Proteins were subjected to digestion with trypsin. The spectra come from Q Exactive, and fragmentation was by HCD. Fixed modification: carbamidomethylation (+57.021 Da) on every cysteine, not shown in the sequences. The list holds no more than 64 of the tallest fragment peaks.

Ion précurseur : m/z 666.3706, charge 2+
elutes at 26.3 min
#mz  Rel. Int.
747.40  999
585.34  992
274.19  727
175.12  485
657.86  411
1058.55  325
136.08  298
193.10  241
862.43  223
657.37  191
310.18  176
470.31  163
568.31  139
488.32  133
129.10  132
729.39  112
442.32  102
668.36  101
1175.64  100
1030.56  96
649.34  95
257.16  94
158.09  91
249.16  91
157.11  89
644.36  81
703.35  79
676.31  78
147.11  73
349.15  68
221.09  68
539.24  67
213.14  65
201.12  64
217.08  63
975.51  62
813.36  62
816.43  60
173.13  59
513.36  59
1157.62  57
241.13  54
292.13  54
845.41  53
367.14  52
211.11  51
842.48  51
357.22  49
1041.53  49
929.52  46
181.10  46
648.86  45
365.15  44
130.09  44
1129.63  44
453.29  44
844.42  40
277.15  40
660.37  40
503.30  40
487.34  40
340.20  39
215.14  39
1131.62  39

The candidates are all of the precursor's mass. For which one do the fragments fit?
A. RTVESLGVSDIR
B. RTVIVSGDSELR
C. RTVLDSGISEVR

RTVLDSGISEVR, listed as C.

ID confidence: 99%
Explained peaks: 175.12 y1, 274.19 y2, 660.37 y6, 747.40 y7, 862.43 y8, 975.51 y9, 1175.64 y11, 357.22 b3, 470.31 b4, 585.34 b5, 729.39 b7, 842.48 b8, 1058.55 b10, 1157.62 b11, 157.11 y1-H2O, 158.09 y1-NH3, 257.16 y2-NH3, 844.42 y8-H2O, 845.41 y8-NH3, 241.13 b2-NH3, 340.20 b3-NH3, 453.29 b4-NH3, 568.31 b5-NH3, 1041.53 b10-NH3, 442.32 a4, 1030.56 a10, 1129.63 a11, 657.37 precursor-H2O²⁺, 657.86 precursor-NH3²⁺, 173.13 int TV-CO, 201.12 int TV, 217.08 int SE